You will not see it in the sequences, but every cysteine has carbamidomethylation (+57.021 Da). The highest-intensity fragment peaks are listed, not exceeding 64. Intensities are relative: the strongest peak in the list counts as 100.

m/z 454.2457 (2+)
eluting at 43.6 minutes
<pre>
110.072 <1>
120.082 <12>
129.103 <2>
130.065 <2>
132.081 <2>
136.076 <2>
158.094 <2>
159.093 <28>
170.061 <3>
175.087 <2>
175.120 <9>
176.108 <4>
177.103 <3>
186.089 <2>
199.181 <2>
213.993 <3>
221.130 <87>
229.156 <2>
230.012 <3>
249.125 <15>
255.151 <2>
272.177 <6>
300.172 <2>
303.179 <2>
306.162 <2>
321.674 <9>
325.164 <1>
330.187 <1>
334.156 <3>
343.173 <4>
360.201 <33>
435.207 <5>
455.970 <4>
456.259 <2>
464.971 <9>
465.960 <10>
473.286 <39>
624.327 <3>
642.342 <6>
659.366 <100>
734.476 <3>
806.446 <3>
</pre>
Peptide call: TFWLGQR (prob. 99%)
Mods: none; Chemical formula: C43H62N12O10; Error: +6.2 ppm; Organism: Homo sapiens; Observed mass: 906.477 Da
Peaks accounted for:
| m/z | ion |
|---|---|
| 120.082 | imm(F) |
| 158.094 | y1-NH3 |
| 159.093 | imm(W) |
| 175.120 | y1 |
| 186.089 | int(GQ) |
| 221.130 | a2 |
| 249.125 | b2 |
| 272.177 | int(WL-CO) |
| 300.172 | int(WL) |
| 303.179 | y2 |
| 306.162 | int(FW-CO) |
| 321.674 | y5-NH3++ |
| 330.187 | y5++ |
| 334.156 | int(FW) |
| 343.173 | y3-NH3 |
| 360.201 | y3 |
| 435.207 | b3 |
| 456.259 | y4-NH3 |
| 473.286 | y4 |
| 642.342 | y5-NH3 |
| 659.366 | y5 |

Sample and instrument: This one is from Homo sapiens. The method of fragmentation was HCD.